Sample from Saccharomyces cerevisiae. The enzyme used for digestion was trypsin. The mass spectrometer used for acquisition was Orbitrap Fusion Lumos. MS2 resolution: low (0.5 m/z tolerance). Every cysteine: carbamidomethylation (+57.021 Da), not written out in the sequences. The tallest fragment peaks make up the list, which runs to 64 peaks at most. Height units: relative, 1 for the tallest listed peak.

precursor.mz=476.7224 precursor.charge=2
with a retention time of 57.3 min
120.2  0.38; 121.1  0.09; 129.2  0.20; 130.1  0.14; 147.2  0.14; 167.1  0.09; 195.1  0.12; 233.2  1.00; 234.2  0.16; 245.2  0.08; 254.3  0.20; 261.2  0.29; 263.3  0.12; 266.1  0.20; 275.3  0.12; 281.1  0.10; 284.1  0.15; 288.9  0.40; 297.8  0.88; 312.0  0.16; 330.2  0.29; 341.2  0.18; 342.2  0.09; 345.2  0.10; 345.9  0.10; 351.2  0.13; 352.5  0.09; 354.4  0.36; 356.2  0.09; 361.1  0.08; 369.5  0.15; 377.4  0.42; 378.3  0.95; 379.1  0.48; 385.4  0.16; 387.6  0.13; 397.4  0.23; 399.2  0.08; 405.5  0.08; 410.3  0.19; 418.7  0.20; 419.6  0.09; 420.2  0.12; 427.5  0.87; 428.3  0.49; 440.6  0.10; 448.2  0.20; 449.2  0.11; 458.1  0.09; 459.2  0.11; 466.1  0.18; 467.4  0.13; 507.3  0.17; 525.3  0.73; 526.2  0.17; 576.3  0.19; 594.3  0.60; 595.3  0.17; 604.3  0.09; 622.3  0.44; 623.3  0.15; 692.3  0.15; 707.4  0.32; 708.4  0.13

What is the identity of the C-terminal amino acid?
Lysine, symbol K.

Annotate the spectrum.
147.2 y1 +K | 284.1 y2 +H | 341.2 y3 +G | 525.3 y5 +PS | 263.3 y5(2+) | 692.3 y6 +S[Phospho] | 261.2 b2 +FL | 129.2 y1-H2O | 297.8 y6-H3PO4(2+) | 707.4 y7-H3PO4 | 330.2 b3-H3PO4 | 233.2 a2 | 410.3 b3-H2O or y4-H2O | 507.3 y5-H2O or b4-H2O | 594.3 y6-H3PO4 or b5-H2O | 427.5 precursor-H3PO4(2+) | 526.2 y5 iso1

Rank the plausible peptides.
FLS[Phospho]PSGHK
Probability: 0.99
Could also be: nothing close

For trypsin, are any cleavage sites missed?
No.

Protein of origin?
Large ribosomal subunit protein eL32 (RPL32, P38061), residues 65 to 72.